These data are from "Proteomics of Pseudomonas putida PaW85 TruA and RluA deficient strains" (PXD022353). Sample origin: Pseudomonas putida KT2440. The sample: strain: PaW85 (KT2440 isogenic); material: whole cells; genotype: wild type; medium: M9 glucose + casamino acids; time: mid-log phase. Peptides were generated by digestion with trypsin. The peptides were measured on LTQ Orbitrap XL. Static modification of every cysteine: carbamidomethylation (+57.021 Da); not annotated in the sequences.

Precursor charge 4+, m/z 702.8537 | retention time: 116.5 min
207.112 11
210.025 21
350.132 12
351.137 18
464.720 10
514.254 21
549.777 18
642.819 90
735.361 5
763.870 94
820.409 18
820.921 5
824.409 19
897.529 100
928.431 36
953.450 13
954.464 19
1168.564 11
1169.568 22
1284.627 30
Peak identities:
- 1284.627: y13
- 642.819: y13^2
- 735.361: y15^2
- 763.870: y16^2
- 820.409: y17^2
- 928.431: b9
- 464.720: b9^2
- 514.254: b10^2
- 549.777: b11^2
- 1169.568: b12
Candidate sequences:
  LNDGKDVADVAALGGQPATAHCAITASGK (very likely)
PTMs: only the fixed ones
Formula: C117H194N36O42S
Calculated mass: 2807.3872 Da
Precursor error: -0.5 ppm
Share of listed intensity explained: 60%
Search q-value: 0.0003
Source protein: Pilin (pilA, Q88Q62)
Location: 57-85
Organism: Pseudomonas putida
Precursor neutral mass: 2807.386 Da
Residues the ladder does not order: L1-D9, G15-Q16, P17-K29